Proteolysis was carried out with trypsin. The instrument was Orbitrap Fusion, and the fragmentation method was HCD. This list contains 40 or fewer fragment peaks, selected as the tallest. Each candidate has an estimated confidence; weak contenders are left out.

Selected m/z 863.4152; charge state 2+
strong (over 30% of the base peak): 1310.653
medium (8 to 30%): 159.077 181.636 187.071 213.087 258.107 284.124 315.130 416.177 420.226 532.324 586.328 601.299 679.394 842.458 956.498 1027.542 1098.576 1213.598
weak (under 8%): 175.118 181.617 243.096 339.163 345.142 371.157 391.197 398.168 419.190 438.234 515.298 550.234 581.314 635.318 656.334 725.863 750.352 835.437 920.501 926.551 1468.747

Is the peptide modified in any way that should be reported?
No modifications to list.

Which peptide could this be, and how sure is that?
DAAGTPDAANYFPFLR 99%

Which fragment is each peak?
y1 +R 175.12 | y4 +PFL 532.32 | y5 +F 679.39 | y6 +Y 842.46 | y7 +N 956.50 | y8 +A 1027.54 | y9 +A 1098.58 | y10 +D 1213.60 | y11 +P 1310.65 | b2 +DA 187.07 | b3 +A 258.11 | b4 +G 315.13 | b5 +T 416.18 | y4-NH3 515.30 | y13-H2O++ 725.86 | b5-H2O 398.17 | a2 159.08 | int PD 213.09 | int PDA 284.12 | int GTPD 371.16

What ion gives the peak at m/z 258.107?
Peak at m/z 258.107, assigned b3: the first 3 residues (DAA), charge 1+.